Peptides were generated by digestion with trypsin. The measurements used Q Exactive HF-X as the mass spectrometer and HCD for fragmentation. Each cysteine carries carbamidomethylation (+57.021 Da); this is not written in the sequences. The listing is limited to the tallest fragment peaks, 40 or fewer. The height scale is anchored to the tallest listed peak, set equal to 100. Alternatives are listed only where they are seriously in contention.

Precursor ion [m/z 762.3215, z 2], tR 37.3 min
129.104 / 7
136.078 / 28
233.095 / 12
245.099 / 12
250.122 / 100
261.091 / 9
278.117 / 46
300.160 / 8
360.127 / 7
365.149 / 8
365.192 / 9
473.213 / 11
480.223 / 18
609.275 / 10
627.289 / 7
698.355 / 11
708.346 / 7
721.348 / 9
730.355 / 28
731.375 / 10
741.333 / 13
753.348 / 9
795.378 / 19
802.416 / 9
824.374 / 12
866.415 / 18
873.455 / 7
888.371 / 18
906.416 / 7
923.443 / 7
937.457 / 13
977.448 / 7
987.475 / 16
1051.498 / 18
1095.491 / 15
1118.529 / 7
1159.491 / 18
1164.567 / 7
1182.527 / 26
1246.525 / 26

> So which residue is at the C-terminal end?
The residue is lysine (K).

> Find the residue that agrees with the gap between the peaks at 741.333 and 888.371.
Observed difference: 147.038. Matching residue: methionine (M) with oxidation. Residue mass: 147.035.

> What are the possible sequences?
NYSGDVM(ox)NFDM(ox)AK
Confidence in the match: almost certain, 99%
Alternative assignments: nothing close

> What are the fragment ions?
365.192 y3+ | 480.223 y4+ | 627.289 y5+ | 741.333 y6+ | 888.371 y7+ | 1159.491 y10+ | 1246.525 y11+ | 278.117 b2+ | 365.149 b3+ | 129.104 y1-H2O+ | 609.275 y5-H2O+ | 824.374 y7-CH4SO+ | 923.443 y8-CH4SO+ | 1095.491 y10-CH4SO+ | 1182.527 y11-CH4SO+ | 261.091 b2-NH3+ | 250.122 a2+ | 136.078 Y immonium
Probable co-eluting peptide: M(ox)PDLNAASVESAM(ox)R (2+, m/z 762.36): 245.099 b2+ | 360.127 b3+ | 473.213 b4+ | 708.346 y6+ | 795.378 y7+ | 866.415 y8+ | 937.457 y9+ | 1051.498 y10+